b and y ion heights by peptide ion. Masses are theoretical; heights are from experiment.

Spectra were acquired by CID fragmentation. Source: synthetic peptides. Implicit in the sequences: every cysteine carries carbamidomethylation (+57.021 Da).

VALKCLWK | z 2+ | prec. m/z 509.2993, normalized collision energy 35
147.11	3	y1+
171.11	12	b2+
284.20	4	b3+
333.19	14	y2+
367.70	5	y5++
412.29	2	b4+
424.25	100	y6++
436.25	2	b7++
446.28	4	y3+
459.77	81	y7++
572.32	4	b5+
606.31	38	y4+
685.41	17	b6+
734.40	40	y5+
847.49	43	y6+
871.49	33	b7+
918.52	6	y7+

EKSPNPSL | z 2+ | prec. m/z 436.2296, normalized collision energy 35
132.10	13	y1+
219.13	5	y2+
316.19	100	y3+
327.17	15	b6++
370.68	26	b7++
527.28	13	y5+
556.27	5	b5+
614.31	15	y6+
740.36	5	b7+
742.41	3	y7+

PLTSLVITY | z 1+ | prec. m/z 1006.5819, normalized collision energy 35
312.19	11	b3+
399.22	4	b4+
512.31	28	b5+
611.38	100	b6+
695.40	1	y6+
724.46	81	b7+
796.45	2	y7+
825.51	68	b8+

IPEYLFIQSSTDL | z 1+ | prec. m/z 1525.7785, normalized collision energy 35
503.25	8	b4+
616.33	4	b5+
650.30	29	y6+
763.38	60	y7+
876.49	42	b7+
910.45	5	y8+
1004.55	51	b8+
1023.54	4	y9+
1091.58	11	b9+
1178.61	4	b10+
1186.60	5	y10+
1279.66	5	b11+
1394.68	100	b12+
1412.69	11	y12+

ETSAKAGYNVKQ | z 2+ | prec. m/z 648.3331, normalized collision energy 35
231.10	2	b2+
275.17	25	y2+
318.13	2	b3+
323.16	2	b7++
354.69	2	y6++
374.24	10	y3+
454.25	10	y8++
488.28	16	y4+
511.25	6	b10++
517.26	12	b5+
533.29	30	y10++
575.30	37	b11++
583.81	95	y11++
588.30	28	b6+
708.37	30	y6+
779.40	68	y7+
808.38	9	b8+
907.50	19	y8+
922.43	20	b9+
978.54	10	y9+
1021.49	100	b10+
1065.57	7	y10+
1149.59	56	b11+
1166.62	2	y11+

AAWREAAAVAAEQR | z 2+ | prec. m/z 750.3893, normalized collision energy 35
303.18	60	y2+
329.16	3	b3+
372.70	1	y7++
414.21	5	b8++
432.22	4	y3+
463.75	5	b9++
485.26	16	b4+
499.26	3	b10++
503.26	13	y4+
574.29	27	y5+
586.31	15	y11++
599.30	1	b12++
614.30	10	b5+
663.33	3	b13++
673.36	24	y6+
679.35	12	y12++
685.34	7	b6+
714.87	4	y13++
744.40	16	y7+
756.38	5	b7+
815.44	31	y8+
827.42	20	b8+
886.47	40	y9+
926.48	33	b9+
997.52	34	b10+
1015.52	47	y10+
1068.56	25	b11+
1171.62	3	y11+
1197.60	100	b12+
1325.66	17	b13+

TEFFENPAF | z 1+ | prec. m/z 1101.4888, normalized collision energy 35
334.18	12	y3+
378.17	8	b3+
448.22	28	y4+
525.23	8	b4+
577.26	13	y5+
654.28	10	b5+
724.33	11	y6+
768.32	100	b6+
865.37	15	b7+
871.40	44	y7+
936.41	66	b8+

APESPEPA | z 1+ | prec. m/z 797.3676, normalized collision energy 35
298.14	4	b3+
385.17	10	b4+
413.20	28	y4+
482.22	3	b5+
500.24	11	y5+
611.27	100	b6+
629.28	4	y6+
708.32	15	b7+
726.33	14	y7+

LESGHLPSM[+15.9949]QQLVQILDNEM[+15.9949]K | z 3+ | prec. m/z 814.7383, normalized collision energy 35
243.13	1	b2+
294.15	3	y2+
387.19	1	b4+
423.19	5	y3+
503.75	5	y8++
524.25	5	b5+
537.23	16	y4+
548.76	5	b10++
553.28	6	y9++
609.82	3	y10++
612.79	42	b11++
637.33	22	b6+
652.26	58	y5+
669.33	76	b12++
673.85	3	y11++
718.86	100	b13++
734.38	8	b7+
737.88	3	y12++
765.34	85	y6+
782.89	88	b14++
821.42	3	b8+
839.44	89	b15++
854.92	3	y14++
878.43	50	y7+
895.98	76	b16++
903.44	23	y15++
953.49	33	b17++
959.98	6	y16++
968.45	5	b9+
1006.49	70	y8+
1010.51	24	b18++
1028.51	1	y17++
1057.02	2	y18++
1075.03	9	b19++
1096.51	5	b10+
1100.54	15	y19++
1105.56	37	y9+
1148.55	33	b20++
1165.06	1	y20++
1218.64	12	y10+
1224.57	6	b11+
1337.65	6	b12+
1436.72	11	b13+